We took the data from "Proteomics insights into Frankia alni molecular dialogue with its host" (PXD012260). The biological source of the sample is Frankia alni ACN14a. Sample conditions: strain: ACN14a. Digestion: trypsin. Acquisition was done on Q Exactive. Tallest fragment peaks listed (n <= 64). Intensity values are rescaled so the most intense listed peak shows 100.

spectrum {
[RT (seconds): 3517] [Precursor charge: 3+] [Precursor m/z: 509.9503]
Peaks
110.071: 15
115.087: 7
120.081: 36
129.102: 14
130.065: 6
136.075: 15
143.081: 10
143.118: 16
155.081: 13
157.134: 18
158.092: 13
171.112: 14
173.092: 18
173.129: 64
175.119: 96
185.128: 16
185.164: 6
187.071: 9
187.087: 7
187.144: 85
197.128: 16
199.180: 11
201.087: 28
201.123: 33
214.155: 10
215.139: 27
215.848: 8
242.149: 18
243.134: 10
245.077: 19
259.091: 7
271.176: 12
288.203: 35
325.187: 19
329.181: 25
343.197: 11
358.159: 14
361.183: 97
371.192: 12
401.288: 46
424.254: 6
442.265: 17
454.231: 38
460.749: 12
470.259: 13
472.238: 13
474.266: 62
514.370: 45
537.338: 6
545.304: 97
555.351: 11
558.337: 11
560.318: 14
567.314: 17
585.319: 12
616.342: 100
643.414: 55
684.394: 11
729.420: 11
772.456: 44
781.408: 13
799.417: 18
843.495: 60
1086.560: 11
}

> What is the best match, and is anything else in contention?
TVQLLDELAALGER
Confidence in the match: 99%

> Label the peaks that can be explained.
ion	m/z
y1	175.12
y3	361.18
y4	474.27
y5	545.30
y6	616.34
y7	729.42
b2	201.12
b3	329.18
b4	442.27
b5	555.35
b7	799.42
y1-17	158.09
b4-18	424.25
b5-18	537.34
b7-18	781.41
a2	173.13
int(AA-28)	115.09
int(AA)	143.08
int(LG-28)	143.12
int(LA-28)	157.13
int(LG)	171.11
int(LA)	185.13
int(GE)	187.07
int(QL-28)	214.16
int(EL-28)	215.14
int(QL)	242.15
int(EL)	243.13
int(DE)	245.08
int(LDE)	358.16
int(ALGE)	371.19
int(QLLD)	470.26